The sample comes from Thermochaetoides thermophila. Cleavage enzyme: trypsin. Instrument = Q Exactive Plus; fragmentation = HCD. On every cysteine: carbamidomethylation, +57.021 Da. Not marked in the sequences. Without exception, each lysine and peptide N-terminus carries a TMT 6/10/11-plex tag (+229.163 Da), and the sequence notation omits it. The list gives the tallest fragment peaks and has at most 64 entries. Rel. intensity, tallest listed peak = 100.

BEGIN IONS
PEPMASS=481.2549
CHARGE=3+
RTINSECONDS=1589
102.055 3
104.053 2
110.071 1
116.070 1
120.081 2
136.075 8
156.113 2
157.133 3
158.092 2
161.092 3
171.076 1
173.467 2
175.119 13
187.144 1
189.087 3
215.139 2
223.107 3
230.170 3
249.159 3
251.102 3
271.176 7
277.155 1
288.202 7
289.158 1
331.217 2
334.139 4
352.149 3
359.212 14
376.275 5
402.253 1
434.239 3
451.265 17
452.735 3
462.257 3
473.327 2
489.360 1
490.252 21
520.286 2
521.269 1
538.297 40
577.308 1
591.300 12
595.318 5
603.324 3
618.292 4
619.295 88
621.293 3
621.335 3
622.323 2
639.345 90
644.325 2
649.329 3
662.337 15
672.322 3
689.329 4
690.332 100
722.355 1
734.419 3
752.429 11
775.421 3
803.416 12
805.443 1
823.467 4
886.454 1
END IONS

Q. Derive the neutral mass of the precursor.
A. Computed: 1440.743 Da. Method: (m/z − 1.00728) × 3.

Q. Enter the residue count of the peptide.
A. It has 10 residues.

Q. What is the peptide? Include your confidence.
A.
1. EMEAITSYIR	0.99

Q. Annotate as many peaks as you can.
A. 175.12 y1, 288.20 y2, 451.27 y3, 538.30 y4, 639.35 y5, 752.43 y6, 823.47 y7, 359.21 b1, 490.25 b2, 619.30 b3, 690.33 b4, 803.42 b5, 158.09 y1-NH3, 271.18 y2-NH3, 434.24 y3-NH3, 520.29 y4-H2O, 521.27 y4-NH3, 621.34 y5-H2O, 622.32 y5-NH3, 734.42 y6-H2O, 672.32 b4-H2O, 886.45 b6-H2O, 331.22 a1, 462.26 a2, 591.30 a3, 662.34 a4, 775.42 a5, 161.09 int. TS-CO, 171.08 int. TS-H2O, 187.14 int. IT-CO, 189.09 int. TS, 215.14 int. IT, 223.11 int. SY-CO, 249.16 int. YI-CO, 251.10 int. SY, 277.16 int. YI, 334.14 int. TSY-H2O, 352.15 int. TSY, 102.06 imm. E, 104.05 imm. M, 136.08 imm. Y, 230.17 whole tag

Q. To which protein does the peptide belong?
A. Dipeptidyl peptidase 3 (CTHT_0009590, G0S0D1, Chaetomium thermophilum), residues 253 to 262.

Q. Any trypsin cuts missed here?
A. Zero.

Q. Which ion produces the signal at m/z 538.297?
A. The ion at m/z 538.297 is y4, corresponding to the last 4 residues (SYIR), charge 1+.

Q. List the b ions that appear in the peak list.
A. b1, b2, b3, b4 and b5.